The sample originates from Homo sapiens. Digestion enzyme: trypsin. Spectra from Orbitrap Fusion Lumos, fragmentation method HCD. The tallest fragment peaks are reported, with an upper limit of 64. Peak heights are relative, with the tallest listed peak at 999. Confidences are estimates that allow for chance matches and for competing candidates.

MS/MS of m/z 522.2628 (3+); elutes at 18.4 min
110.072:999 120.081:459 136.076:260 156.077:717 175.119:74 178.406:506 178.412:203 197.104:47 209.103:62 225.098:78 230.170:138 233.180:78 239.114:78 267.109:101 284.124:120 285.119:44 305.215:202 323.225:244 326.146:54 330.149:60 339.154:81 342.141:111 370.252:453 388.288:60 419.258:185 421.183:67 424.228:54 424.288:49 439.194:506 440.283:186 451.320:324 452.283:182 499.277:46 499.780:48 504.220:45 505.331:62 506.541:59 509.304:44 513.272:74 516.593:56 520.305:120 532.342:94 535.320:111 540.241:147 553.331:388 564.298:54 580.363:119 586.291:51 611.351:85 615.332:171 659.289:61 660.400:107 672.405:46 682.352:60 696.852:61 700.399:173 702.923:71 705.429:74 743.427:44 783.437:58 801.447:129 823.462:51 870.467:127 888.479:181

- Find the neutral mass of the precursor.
  1563.767 Da, which is the difference m/z − 1.00728 multiplied by 3.

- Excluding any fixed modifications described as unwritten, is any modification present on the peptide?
  Yes, list a TMTpro tag on the N-terminus.

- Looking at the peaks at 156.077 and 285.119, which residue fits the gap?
  The step is 129.042; glutamate (E) has residue mass 129.043 and matches it.

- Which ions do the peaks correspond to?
  110.072 → Imm-H
120.081 → Imm-F
156.077 → y1
197.104 → SH-CO internal
225.098 → SH internal
239.114 → HT internal
267.109 → y2-H2O
284.124 → PGE internal
285.119 → y2
305.215 → intact tag
326.146 → TSH internal
330.149 → y6-H2O^2
339.154 → y6^2
342.141 → y3
421.183 → y4-H2O
424.288 → a1
439.194 → y4
452.283 → b1
513.272 → b6^2
535.320 → b2-H2O
540.241 → y5
553.331 → b2
659.289 → y6-H2O
672.405 → a3
700.399 → b3
783.437 → b4-H2O
801.447 → b4
870.467 → b5-H2O
888.479 → b5

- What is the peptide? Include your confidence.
  (tmtpro)-FTFTSHTPGEH - 99%

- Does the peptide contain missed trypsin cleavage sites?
  Zero missed sites.

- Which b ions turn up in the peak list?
  b1, b2, b3, b4, b5 and b6.

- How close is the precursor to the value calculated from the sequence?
  Taking 522.2620 as the calculated m/z, the error equals +1.5 ppm.

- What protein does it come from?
  Transmembrane emp24 domain-containing protein 9 (TMED9, Q9BVK6), residues 108 to 118.